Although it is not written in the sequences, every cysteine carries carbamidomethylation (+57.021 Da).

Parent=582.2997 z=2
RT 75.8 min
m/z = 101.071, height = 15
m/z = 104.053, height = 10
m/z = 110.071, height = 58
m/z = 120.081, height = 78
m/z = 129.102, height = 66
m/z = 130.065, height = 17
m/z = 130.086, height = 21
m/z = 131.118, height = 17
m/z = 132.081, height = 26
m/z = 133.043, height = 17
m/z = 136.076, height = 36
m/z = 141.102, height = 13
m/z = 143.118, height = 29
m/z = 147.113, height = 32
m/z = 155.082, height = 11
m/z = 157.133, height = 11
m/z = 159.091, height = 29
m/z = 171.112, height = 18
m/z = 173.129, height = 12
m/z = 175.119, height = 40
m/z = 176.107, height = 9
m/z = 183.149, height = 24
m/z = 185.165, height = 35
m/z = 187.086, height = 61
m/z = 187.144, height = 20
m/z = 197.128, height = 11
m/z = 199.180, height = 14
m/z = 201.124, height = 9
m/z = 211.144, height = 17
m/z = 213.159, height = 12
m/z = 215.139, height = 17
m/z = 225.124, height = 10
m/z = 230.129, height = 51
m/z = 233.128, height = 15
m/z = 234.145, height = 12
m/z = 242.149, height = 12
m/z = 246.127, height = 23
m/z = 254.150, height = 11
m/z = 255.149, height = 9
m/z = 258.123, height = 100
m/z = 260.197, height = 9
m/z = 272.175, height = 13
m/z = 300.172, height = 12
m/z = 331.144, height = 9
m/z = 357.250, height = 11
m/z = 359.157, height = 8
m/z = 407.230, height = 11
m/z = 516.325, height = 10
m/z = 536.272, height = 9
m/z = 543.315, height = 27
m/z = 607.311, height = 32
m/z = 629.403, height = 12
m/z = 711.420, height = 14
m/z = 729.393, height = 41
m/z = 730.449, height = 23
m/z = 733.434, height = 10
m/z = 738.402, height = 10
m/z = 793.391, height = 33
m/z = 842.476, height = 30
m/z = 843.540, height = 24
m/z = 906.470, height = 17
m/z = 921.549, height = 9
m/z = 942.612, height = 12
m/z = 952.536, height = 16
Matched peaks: {"147.113": "y(1) +K", "260.197": "y(2) +L", "407.230": "y(3) +M(+15.99)", "536.272": "y(4) +E", "607.311": "y(5) +A", "793.391": "y(6) +W", "906.470": "y(7) +L", "258.123": "b(2) +AW", "129.102": "y(1)-H2O", "130.086": "y(1)-NH3", "543.315": "y(5)-CH4SO", "729.393": "y(6)-CH4SO", "842.476": "y(7)-CH4SO", "230.129": "a(2)", "104.053": "imm(M)", "159.091": "imm(W)"}
Best hit: AWLWAEM(+15.99)LK [0.99]
Elemental formula: C56H82N12O13S; Monoisotopic mass: 1162.5845 Da; Precursor mass error: +0.3 ppm; Intensity explained: 36%; Bonds covered: 7 of 8; Protein: THO complex subunit 6 (THOC6, Q86W42); Residues: 99-107; Protein's organism: Homo sapiens; Observed mass: 1162.585 Da; Order not shown by the fragments: A1-W2

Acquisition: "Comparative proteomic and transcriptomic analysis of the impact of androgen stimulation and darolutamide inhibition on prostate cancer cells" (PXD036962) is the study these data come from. The sample was sourced from Homo sapiens. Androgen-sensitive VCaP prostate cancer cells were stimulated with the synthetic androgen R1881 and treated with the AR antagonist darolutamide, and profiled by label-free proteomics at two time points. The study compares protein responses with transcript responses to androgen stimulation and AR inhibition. The digest was prepared with trypsin. Mass spectrometer Q Exactive Plus, fragmentation HCD.